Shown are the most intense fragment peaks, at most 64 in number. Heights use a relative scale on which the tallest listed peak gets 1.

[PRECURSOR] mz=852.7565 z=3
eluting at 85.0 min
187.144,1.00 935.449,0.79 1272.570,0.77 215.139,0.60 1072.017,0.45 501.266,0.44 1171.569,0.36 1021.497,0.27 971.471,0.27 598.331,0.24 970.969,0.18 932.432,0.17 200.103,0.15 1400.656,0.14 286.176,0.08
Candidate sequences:
1. TIAQTTAPVSWKPQDSSEQPQEK: 90%
Formula: C110H174N30O40; Monoisotopic mass: 2555.2504 Da; Mass error: -1.1 ppm; Intensity explained: 100%; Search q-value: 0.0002; Observed mass: 2555.248 Da; Residues the ladder does not order: T1-I2, P8-W11, P13-D15, S16-Q19, P20-K23
Peak labels:
187.144,1.00[a2] 935.449,0.79[y16^2] 1272.570,0.77[y11] 215.139,0.60[b2] 1072.017,0.45[y19^2] 501.266,0.44[y4] 1171.569,0.36[y21^2] 1021.497,0.27[y18^2] 971.471,0.27[y17^2 13C] 598.331,0.24[int PVSWK] 970.969,0.18[y17^2] 932.432,0.17[y8] 200.103,0.15[int AQ] 1400.656,0.14[y12] 286.176,0.08[b3]

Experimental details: The sample was obtained from Homo sapiens. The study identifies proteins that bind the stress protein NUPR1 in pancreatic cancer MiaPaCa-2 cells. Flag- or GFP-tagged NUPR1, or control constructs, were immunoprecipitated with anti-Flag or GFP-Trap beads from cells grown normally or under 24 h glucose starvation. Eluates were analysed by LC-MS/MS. Sample conditions: strain: MiaPaCa-2; material: cell lysate immunoprecipitate; treatment: control (complete DMEM); time: 24 h; extract: anti-GFP immunoprecipitation (GFP-Trap). The digesting enzyme was trypsin. The instrument was Q Exactive Plus, and the fragmentation method was HCD.